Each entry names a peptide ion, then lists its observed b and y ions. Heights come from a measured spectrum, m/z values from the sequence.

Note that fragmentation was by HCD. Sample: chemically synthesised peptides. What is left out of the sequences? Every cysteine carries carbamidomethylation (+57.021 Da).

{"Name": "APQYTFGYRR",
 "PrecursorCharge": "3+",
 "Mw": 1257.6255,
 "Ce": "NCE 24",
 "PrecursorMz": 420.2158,
 "moz": [169.097, 175.119, 276.156, 297.156, 331.220, 349.690, 400.214, 460.219, 481.746, 494.283, 542.764, 545.775, 551.305, 561.267, 594.301, 698.373, 799.421, 962.484],
 "height": [7, 3, 1, 1, 1, 3, 11, 1, 59, 1, 1, 100, 1, 1, 37, 1, 1, 1],
 "ann": ["b2", "y1", "y4²⁺", "b3", "y2", "y5²⁺", "y6²⁺", "b4", "y7²⁺", "y3", "b9²⁺", "y8²⁺", "y4", "b5", "y9²⁺", "y5", "y6", "y7"]}

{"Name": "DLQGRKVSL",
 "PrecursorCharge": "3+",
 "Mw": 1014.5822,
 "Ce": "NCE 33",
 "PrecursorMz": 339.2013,
 "moz": [132.102, 219.134, 330.214, 394.243, 399.235, 659.420, 787.478],
 "height": [100, 67, 20, 27, 33, 49, 15],
 "ann": ["y1", "y2", "y6²⁺", "y7²⁺", "b7²⁺", "y6", "y7"]}

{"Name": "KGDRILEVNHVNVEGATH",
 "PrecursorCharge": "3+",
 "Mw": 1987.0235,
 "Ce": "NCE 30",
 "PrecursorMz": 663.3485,
 "moz": [156.077, 186.124, 257.124, 301.151, 328.162, 342.214, 385.183, 406.735, 456.269, 457.252, 482.236, 513.291, 514.226, 539.257, 581.820, 588.791, 613.294, 631.354, 683.420, 688.376, 727.337, 737.910, 766.397, 802.431, 812.462, 826.405, 830.942, 844.447, 866.460, 911.531, 916.984, 930.472, 963.464, 1025.574, 1077.507, 1162.633, 1261.701],
 "height": [100, 3, 28, 2, 3, 1, 16, 3, 3, 2, 13, 9, 13, 5, 62, 4, 9, 38, 2, 25, 46, 13, 1, 12, 11, 19, 10, 2, 15, 8, 16, 1, 2, 24, 1, 3, 2],
 "ann": ["y1", "b2", "y2", "b3", "y3", "b6²⁺", "y4", "b7²⁺", "b8²⁺", "b4", "y9²⁺", "b9²⁺", "y5", "y10²⁺", "b10²⁺", "y11²⁺", "y6", "b11²⁺", "b6", "b12²⁺", "y7", "b13²⁺", "y14²⁺", "b14²⁺", "b7", "y8", "b15²⁺", "y15²⁺", "b16²⁺", "b8", "b17²⁺", "y17²⁺", "y9", "b9", "y10", "b10", "b11"]}

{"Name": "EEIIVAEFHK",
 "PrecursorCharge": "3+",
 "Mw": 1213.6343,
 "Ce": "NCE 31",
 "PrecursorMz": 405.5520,
 "moz": [147.113, 216.124, 259.092, 280.645, 284.172, 316.164, 365.698, 372.177, 422.240, 431.240, 478.782, 560.283, 631.320, 730.388, 843.472],
 "height": [7, 2, 15, 1, 29, 15, 20, 14, 10, 28, 2, 27, 100, 56, 8],
 "ann": ["y1", "y3²⁺", "b2", "y4²⁺", "y2", "y5²⁺", "y6²⁺", "b3", "y7²⁺", "y3", "y8²⁺", "y4", "y5", "y6", "y7"]}

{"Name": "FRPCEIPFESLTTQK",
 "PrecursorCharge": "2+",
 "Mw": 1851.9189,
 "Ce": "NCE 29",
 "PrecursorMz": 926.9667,
 "moz": [147.113, 275.171, 304.177, 376.219, 477.267, 677.383, 690.303, 739.361, 803.387, 1050.547, 1176.551, 1263.583, 1477.714],
 "height": [48, 44, 33, 43, 44, 28, 25, 24, 100, 54, 57, 43, 23],
 "ann": ["y1", "y2", "b2", "y3", "y4", "y6", "b5", "b12²⁺", "b6", "y9", "b9", "b10", "b12"]}

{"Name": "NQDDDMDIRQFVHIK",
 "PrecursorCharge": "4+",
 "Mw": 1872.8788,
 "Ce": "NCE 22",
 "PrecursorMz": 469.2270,
 "moz": [147.113, 243.109, 260.197, 347.550, 385.893, 386.229, 397.256, 429.573, 464.280, 467.915, 473.163, 496.324, 506.257, 520.822, 544.600, 578.335, 587.286, 588.190, 616.254, 643.856, 701.369, 758.882, 834.257],
 "height": [3, 32, 3, 100, 16, 11, 13, 31, 18, 22, 7, 4, 49, 43, 71, 96, 12, 25, 4, 37, 61, 9, 11],
 "ann": ["y1", "b2", "y2", "y8³⁺", "y9³⁺", "y6²⁺", "y3", "y10³⁺", "y7²⁺", "y11³⁺", "b4", "y4", "y12³⁺", "y8²⁺", "y13³⁺", "y9²⁺", "y14³⁺", "b5", "b10²⁺", "y10²⁺", "y11²⁺", "y12²⁺", "b7"]}

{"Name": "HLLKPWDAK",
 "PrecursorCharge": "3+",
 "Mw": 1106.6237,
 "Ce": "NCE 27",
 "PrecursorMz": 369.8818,
 "moz": [147.113, 218.150, 246.668, 251.150, 295.195, 308.658, 333.177, 364.234, 372.706, 388.234, 429.248, 445.748, 481.266, 485.790, 492.329, 519.256, 616.309, 744.404, 775.461, 857.488],
 "height": [34, 87, 2, 100, 12, 34, 18, 27, 7, 13, 3, 57, 13, 10, 8, 27, 62, 9, 1, 2],
 "ann": ["y1", "y2", "b4²⁺", "b2", "b5²⁺", "y5²⁺", "y3", "b3", "y6²⁺", "b6²⁺", "y7²⁺", "b7²⁺", "b8²⁺", "y8²⁺", "b4", "y4", "y5", "y6", "b6", "y7"]}

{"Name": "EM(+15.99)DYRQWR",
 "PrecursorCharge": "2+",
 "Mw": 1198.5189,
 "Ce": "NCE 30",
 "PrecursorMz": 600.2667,
 "moz": [175.119, 277.085, 323.183, 361.198, 404.714, 462.228, 489.257, 535.745, 711.277, 839.335, 923.448, 1025.415],
 "height": [12, 1, 1, 4, 100, 7, 6, 7, 1, 1, 1, 2],
 "ann": ["y1", "b2", "y4²⁺", "y2", "y5²⁺", "y6²⁺", "y3", "y7²⁺", "b5", "b6", "y6", "b7"]}

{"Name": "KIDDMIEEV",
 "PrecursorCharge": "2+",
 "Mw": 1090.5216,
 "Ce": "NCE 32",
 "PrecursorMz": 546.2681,
 "moz": [118.086, 242.186, 247.129, 357.213, 472.240, 603.281, 716.365, 845.407, 974.450],
 "height": [100, 6, 11, 23, 23, 70, 75, 64, 29],
 "ann": ["y1", "b2", "y2", "b3", "b4", "b5", "b6", "b7", "b8"]}

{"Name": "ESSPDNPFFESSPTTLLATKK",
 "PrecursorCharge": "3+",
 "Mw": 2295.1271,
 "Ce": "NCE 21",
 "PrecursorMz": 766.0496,
 "moz": [147.113, 217.082, 275.208, 304.114, 376.255, 387.758, 447.293, 486.808, 516.194, 530.324, 560.377, 573.840, 630.237, 638.361, 673.461, 711.896, 727.289, 774.508, 785.430, 833.956, 874.358, 875.556, 890.978, 948.491, 972.609, 997.017, 1021.426, 1040.533, 1059.641, 1084.050, 1146.673, 1275.715, 1422.784],
 "height": [1, 6, 1, 5, 1, 1, 2, 7, 1, 4, 2, 6, 2, 12, 1, 17, 1, 1, 8, 100, 1, 1, 18, 9, 6, 49, 1, 17, 1, 2, 2, 1, 1],
 "ann": ["y1", "b2", "y2", "b3", "y3", "y7²⁺", "y4", "y9²⁺", "b5", "y10²⁺", "y5", "y11²⁺", "b6", "y12²⁺", "y6", "y13²⁺", "b7", "y7", "y14²⁺", "y15²⁺", "b8", "y8", "y16²⁺", "y17²⁺", "y9", "y18²⁺", "b9", "y19²⁺", "y10", "y20²⁺", "y11", "y12", "y13"]}

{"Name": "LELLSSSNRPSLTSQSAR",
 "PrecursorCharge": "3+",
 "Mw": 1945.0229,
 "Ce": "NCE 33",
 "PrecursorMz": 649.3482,
 "moz": [175.119, 243.134, 356.218, 551.802, 608.823, 649.326, 652.339, 695.855, 739.371, 743.399, 795.913, 852.455, 916.977, 946.495],
 "height": [8, 54, 15, 2, 4, 48, 7, 25, 100, 2, 49, 64, 14, 8],
 "ann": ["y1", "b2", "b3", "y10²⁺", "y11²⁺", "y6", "y12²⁺", "y13²⁺", "y14²⁺", "b14²⁺", "y15²⁺", "y16²⁺", "y17²⁺", "y9"]}